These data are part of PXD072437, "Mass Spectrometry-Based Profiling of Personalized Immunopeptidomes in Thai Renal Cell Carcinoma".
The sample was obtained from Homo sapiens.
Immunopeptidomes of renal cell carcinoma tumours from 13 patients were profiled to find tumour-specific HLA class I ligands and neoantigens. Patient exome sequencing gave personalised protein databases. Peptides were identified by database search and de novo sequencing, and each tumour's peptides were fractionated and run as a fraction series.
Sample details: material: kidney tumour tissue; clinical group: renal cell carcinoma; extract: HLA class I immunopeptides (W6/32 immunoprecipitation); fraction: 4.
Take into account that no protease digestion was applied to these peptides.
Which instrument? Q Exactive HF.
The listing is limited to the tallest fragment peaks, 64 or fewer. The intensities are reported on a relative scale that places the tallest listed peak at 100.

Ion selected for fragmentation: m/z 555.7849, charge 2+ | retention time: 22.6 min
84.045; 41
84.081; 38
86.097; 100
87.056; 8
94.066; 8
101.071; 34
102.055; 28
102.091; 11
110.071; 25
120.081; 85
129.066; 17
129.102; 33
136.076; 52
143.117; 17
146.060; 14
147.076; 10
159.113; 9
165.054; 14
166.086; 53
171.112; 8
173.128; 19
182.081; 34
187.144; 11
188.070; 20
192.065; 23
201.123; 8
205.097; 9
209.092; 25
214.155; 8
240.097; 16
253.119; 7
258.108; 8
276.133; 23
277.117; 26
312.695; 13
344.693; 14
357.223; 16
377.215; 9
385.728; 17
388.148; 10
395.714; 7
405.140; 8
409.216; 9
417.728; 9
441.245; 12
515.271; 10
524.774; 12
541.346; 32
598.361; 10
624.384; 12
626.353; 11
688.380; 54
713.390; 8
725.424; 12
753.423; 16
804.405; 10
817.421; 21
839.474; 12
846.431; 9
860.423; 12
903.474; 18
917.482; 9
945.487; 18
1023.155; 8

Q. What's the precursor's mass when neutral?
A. Neutral mass: 1109.555 Da; formula: (m/z − 1.00728) × 2.

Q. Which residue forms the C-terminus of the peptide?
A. Phenylalanine, symbol F.

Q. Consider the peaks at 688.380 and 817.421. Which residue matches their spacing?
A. Measured gap 129.041 versus residue mass 129.043: a match to glutamate (E).

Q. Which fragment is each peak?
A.
86.097	immonium L/I
120.081	immonium F
688.380	b6
166.086	y1
84.045	immonium E-H2O
101.071	immonium Q
541.346	b5
102.055	immonium E
277.117	y2-NH3
276.133	y2-H2O
817.421	b7
173.128	a2
945.487	b8
753.423	b7-CH4SO
357.223	b3
344.693	b6^2+
624.384	b6-CH4SO
917.482	a8
409.216	b7^2+
405.140	int. M[Oxidation]EQ
201.123	b2

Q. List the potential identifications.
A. VTRALM[Oxidation]EQF
Confidence in the match: 0.99

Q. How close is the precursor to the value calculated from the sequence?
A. Theory gives m/z 555.7842; the error is then +1.2 ppm.

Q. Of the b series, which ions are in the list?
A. b2, b3, b5, b6, b7 and b8.

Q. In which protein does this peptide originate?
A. Threonine synthase-like 2 (THNSL2, Q86YJ6), residues 336 to 344.

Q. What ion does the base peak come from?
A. The ion immonium L/I accounts for m/z 86.097: the immonium ion of leucine or isoleucine.